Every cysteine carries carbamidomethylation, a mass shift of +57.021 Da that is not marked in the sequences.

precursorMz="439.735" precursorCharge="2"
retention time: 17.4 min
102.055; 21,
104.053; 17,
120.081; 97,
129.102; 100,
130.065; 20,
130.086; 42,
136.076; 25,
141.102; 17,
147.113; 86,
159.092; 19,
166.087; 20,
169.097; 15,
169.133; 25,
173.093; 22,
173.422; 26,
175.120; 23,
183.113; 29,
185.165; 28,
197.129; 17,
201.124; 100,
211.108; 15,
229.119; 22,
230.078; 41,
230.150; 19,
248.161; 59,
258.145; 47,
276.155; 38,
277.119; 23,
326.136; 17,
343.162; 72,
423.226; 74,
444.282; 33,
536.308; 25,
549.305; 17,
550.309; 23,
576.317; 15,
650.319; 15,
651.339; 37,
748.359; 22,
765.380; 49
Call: LNDLEFK
Est. probability: 0.75
Also possible: LNDLFEK, 0.25
Measured neutral mass: 877.455 Da
Annotated peaks for the leading candidate: 129.102 [y(1)-H2O]; 120.081 [imm(F)]; 147.113 [y(1)]; 423.226 [y(3)]; 343.162 [b(3)]; 765.380 [y(6)]; 130.086 [y(1)-NH3]; 651.339 [y(5)]; 536.308 [y(4)]; 748.359 [y(6)-NH3]; 102.055 [imm(E)]; 326.136 [b(3)-NH3]; 211.108 [b(2)-NH3]

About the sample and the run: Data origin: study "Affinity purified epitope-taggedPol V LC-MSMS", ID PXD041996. The sample was prepared from Arabidopsis thaliana. RNA polymerase V was affinity purified from an Arabidopsis thaliana T87 cell line stably expressing FLAG-tagged NRPE1 and analysed by LC-MS/MS to confirm its subunit composition, supporting a cryo-EM structure of the Pol V elongation complex bound to KTF1. A single run was acquired. Recorded for this sample: strain: T87 cell line; material: cultured cells; genotype: stably expressing 3xFLAG-10xHis-NRPE1 and GFP; extract: anti-FLAG affinity purified Pol V complex; medium: JPL3 medium. The proteins had been digested by trypsin. The mass spectrometer used was Q Exactive, with HCD as the fragmentation method.